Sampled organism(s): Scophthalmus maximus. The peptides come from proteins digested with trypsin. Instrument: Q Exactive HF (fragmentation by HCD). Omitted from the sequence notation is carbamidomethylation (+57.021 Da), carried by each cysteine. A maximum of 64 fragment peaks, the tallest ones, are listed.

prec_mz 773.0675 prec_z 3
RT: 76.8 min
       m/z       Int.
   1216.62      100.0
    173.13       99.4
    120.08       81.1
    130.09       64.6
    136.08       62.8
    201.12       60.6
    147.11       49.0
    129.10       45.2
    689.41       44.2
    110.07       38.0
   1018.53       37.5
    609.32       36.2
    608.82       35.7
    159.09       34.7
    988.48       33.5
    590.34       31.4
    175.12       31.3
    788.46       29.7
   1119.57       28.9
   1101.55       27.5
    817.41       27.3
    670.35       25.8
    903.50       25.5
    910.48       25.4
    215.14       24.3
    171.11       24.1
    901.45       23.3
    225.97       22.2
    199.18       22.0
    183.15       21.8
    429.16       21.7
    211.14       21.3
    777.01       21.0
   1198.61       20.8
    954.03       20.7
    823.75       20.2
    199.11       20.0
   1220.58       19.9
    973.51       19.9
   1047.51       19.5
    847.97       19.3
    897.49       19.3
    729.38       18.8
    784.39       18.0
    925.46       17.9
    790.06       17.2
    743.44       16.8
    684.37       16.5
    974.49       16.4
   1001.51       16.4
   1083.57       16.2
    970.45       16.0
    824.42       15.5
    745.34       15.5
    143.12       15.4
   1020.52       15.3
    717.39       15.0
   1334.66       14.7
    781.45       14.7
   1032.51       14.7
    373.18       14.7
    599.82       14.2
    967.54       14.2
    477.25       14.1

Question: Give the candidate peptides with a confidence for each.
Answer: SIGDPTVFGNLPTDDVVLQAMK (confidence 0.99)

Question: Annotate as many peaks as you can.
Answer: 147.11 y(1)+; 477.25 y(4)+; 590.34 y(5)+; 689.41 y(6)+; 788.46 y(7)+; 903.50 y(8)+; 1018.53 y(9)+; 1119.57 y(10)+; 1216.62 y(11)+; 608.82 y(11)++; 824.42 y(15)++; 201.12 b(2)+; 373.18 b(4)+; 670.35 b(7)+; 817.41 b(8)+; 988.48 b(10)+; 1101.55 b(11)+; 1198.61 b(12)+; 129.10 y(1)-H2O+; 130.09 y(1)-NH3+; 1001.51 y(9)-NH3+; 599.82 y(11)-H2O++; 970.45 b(10)-H2O+; 173.13 a(2)+; 143.12 internal IG-CO; 171.11 internal IG; 183.15 internal LP-CO; 199.11 internal PT; 211.14 internal LP; 429.16 internal PTDD; 120.08 imm. F; 609.32 y(11)++ M+1

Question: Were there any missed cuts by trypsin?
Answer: No, none.

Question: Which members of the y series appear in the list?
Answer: y1, y4, y5, y6, y7, y8, y9, y10, y11 and y15.

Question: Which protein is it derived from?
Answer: Tyrosine aminotransferase (F2P81_006725, A0A6A4T3U5), residues 387 to 408; number of other genes with the same peptide: 1.